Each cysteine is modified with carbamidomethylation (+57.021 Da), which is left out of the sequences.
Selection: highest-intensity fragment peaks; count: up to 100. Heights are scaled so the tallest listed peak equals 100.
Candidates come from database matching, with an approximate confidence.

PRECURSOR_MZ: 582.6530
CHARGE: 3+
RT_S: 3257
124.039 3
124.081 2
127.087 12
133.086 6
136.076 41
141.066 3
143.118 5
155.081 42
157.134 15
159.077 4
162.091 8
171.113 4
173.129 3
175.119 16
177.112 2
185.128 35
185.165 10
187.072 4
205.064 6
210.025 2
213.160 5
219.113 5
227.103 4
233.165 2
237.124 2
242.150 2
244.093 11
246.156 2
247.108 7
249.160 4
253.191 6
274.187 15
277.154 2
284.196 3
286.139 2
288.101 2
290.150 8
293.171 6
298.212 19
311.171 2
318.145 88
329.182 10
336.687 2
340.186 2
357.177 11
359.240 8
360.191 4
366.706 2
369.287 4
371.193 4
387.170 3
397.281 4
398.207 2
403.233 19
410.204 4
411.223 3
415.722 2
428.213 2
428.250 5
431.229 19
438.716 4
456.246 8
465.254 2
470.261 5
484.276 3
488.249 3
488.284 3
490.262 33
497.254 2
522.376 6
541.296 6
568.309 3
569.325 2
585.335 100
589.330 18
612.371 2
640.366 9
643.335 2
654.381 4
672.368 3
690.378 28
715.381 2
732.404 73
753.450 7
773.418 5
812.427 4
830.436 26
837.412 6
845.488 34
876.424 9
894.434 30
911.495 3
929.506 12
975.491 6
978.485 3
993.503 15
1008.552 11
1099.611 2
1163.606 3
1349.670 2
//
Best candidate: IALVN[Deamidated]AGIVGM[Oxidation]TVSEVR, 98%
Molecular formula: C75H132N20O25S
Calculated mass: 1744.9393 Da
Mass error: -1.2 ppm
Bonds covered: 14 of 16
From protein: Nitrogen regulatory protein P-II (glnB, Q55247)
Protein positions: 18-34
Species: Synechocystis sp.
Observed mass: 1744.937 Da
Residues the ladder does not order: I1-A2, N5-A6
Peak annotations: b2 at 185.128, y4 at 490.262, y8 at 894.434, y6 at 690.378, y8-CH4SO at 830.436, y3 at 403.233, b3 at 298.212, y5 at 589.330, y1 at 175.119, y9 at 993.503, a2 at 157.134, y2 at 274.187, y9-CH4SO at 929.506, int. N[Deamidated]AG at 244.093, int. N[Deamidated]AGI at 357.177, y8-H2O at 876.424, b7 at 640.366, b8 at 753.450, y7 at 837.412, y9-H2O at 975.491, y7-CH4SO at 773.418, a4 at 369.287, b4 at 397.281, y7-H2O++ at 410.204, y8-H2O++ at 438.716, int. ALV at 284.196, y9-H2O++ at 488.249, y11 at 1163.606, y6-H2O at 672.368, y11-CH4SO at 1099.611, int. AGI at 242.150, y6-H2O++ at 336.687, y9-CH4SO++ at 465.254, int. VN[Deamidated]A at 286.139, a7 at 612.371, y4-NH3++ at 237.124, y9++ at 497.254, y13 at 1349.670

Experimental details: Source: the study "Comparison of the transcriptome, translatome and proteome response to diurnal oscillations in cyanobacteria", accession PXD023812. The sample was prepared from Synechocystis sp. PCC 6803 substr. GT-I. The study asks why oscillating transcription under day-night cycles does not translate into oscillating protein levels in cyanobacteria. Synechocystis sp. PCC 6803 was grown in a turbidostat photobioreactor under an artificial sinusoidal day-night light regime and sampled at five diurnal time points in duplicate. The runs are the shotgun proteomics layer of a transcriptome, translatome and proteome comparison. The peptides result from digestion with trypsin. Spectra were recorded on Q Exactive HF using HCD fragmentation.